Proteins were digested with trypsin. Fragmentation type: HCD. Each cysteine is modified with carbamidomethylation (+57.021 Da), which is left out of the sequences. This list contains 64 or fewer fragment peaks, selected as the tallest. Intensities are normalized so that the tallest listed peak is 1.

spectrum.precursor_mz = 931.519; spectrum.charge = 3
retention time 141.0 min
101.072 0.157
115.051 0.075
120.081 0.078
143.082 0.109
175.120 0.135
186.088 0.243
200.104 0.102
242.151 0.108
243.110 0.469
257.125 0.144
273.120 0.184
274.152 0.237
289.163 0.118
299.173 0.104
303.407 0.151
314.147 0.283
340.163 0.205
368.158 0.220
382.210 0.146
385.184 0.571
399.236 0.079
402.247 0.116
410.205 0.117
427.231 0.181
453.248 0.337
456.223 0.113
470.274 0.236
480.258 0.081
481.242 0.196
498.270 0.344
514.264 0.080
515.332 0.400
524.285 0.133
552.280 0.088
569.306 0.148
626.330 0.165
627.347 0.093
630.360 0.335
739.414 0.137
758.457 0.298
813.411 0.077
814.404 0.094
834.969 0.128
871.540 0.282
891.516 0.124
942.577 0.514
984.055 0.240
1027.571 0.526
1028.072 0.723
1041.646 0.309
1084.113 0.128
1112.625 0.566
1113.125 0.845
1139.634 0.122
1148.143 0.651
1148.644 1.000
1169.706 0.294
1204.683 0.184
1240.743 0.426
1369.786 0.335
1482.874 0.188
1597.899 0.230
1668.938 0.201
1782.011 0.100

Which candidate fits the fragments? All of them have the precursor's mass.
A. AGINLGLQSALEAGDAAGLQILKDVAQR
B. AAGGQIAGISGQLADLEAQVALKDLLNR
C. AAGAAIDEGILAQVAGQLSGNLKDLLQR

Candidate B: AAGGQIAGISGQLADLEAQVALKDLLNR. How many b and y ions match? 4 for A, 32 for B and 3 for C.

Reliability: secure
Peaks accounted for:
- imm. Q, 101.07
- int. GG, 115.05
- b(2), 143.08
- y(1), 175.12
- int. GQ, 186.09
- b(3), 200.10
- int. QI, 242.15
- int. GGQ, 243.11
- b(4), 257.13
- int. SGQ, 273.12
- y(2), 289.16
- int. GQI, 299.17
- int. AGGQ, 314.15
- b(5)-NH3, 368.16
- b(5), 385.18
- y(3), 402.25
- a(6), 470.27
- b(6)-H2O, 480.26
- b(6)-NH3, 481.24
- b(6), 498.27
- y(4), 515.33
- b(7)-NH3, 552.28
- b(7), 569.31
- b(8), 626.33
- y(5), 630.36
- b(9), 739.41
- y(6), 758.46
- y(15)++, 834.97
- y(7), 871.54
- y(16)++, 891.52
- y(8), 942.58
- y(18)++, 984.06
- y(19)++, 1027.57
- y(19)++ 13C, 1028.07
- y(9), 1041.65
- y(20)++, 1084.11
- y(21)++, 1112.63
- y(21)++ 13C, 1113.13
- y(22)-NH3++, 1139.63
- y(22)++, 1148.14
- y(22)++ 13C, 1148.64
- y(10), 1169.71
- y(23)++, 1204.68
- y(11), 1240.74
- y(12), 1369.79
- y(13), 1482.87
- y(14), 1597.90
- y(15), 1668.94
- y(16), 1782.01